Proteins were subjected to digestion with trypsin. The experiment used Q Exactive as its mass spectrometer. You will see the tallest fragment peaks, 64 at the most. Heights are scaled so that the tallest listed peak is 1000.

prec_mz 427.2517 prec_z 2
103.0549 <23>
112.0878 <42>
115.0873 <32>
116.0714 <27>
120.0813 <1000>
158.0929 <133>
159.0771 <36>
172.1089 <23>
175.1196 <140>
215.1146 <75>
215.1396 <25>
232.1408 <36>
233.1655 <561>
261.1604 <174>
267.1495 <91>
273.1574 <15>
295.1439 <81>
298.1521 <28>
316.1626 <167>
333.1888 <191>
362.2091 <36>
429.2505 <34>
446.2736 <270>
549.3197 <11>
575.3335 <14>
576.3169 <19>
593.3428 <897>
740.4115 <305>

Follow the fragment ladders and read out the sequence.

Precursor m/z 427.2517, charge 2+, neutral mass 852.489 Da.

Starting from water plus a proton (19.018), the y series reads from the C-terminus:
y1 175.1196: +156.1018 = R
y2 232.1408: +57.0212 = G
y3 333.1888: +101.0480 = T
y4 446.2736: +113.0848 = L/I
y5 593.3428: +147.0692 = F
y6 740.4115: +147.0687 = F
The last y ion falls 113.08 short of MH+, which corresponds to L/I

The peptide that matches is IFFITGR, with a calculated mass of 852.486 Da. Caveat: nothing in these steps tells L from I.

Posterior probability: 99%
What each peak is: {"175.12": "y1", "232.14": "y2", "333.19": "y3", "446.27": "y4", "593.34": "y5", "740.41": "y6", "261.16": "b2", "158.09": "y1-NH3", "215.11": "y2-NH3", "316.16": "y3-NH3", "429.25": "y4-NH3", "575.33": "y5-H2O", "576.32": "y5-NH3", "233.17": "a2", "159.08": "internal TG", "215.14": "internal IT", "267.15": "internal FF-CO", "295.14": "internal FF", "362.21": "internal FIT", "112.09": "imm(R-NH3)", "120.08": "imm(F)"}